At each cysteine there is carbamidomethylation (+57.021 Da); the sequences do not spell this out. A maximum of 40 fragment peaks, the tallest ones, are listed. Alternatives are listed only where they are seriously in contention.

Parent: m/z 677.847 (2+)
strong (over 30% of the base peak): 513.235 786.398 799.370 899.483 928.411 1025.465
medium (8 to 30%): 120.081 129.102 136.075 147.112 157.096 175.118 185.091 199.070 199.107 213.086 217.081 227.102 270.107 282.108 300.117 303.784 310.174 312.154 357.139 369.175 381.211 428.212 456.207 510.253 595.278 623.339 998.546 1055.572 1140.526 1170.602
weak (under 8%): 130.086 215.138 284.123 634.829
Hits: {"SPDGVLYIEAYK": "secure"}
Formula: C63H95N13O20; Theoretical neutral mass: 1353.6816 Da; Explained intensity: 49%; Precursor neutral mass: 1353.679 Da; Cleavage: one end was not made by the enzyme; Order not fixed by the main ion series: S1-P2
Matched peaks: 899.483: y7+, 786.398: y6+, 428.212: a5+, 1170.602: y10+, 157.096: a2+, 129.102: y1-H2O+, 185.091: b2+, 623.339: y5+, 147.112: y1+, 1055.572: y9+, 357.139: b4+, 381.211: y3+, 136.075: Y immonium, 310.174: y2+, 282.108: b3-H2O+, 369.175: internal PDGV, 510.253: y4+, 456.207: b5+, 300.117: b3+, 998.546: y8+, 270.107: internal PDG, 130.086: y1-NH3+

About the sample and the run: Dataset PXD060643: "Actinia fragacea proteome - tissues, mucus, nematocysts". The sample material stems from Actinia fragacea. Cleaved with trypsin. Spectra from Q Exactive HF, fragmentation method HCD.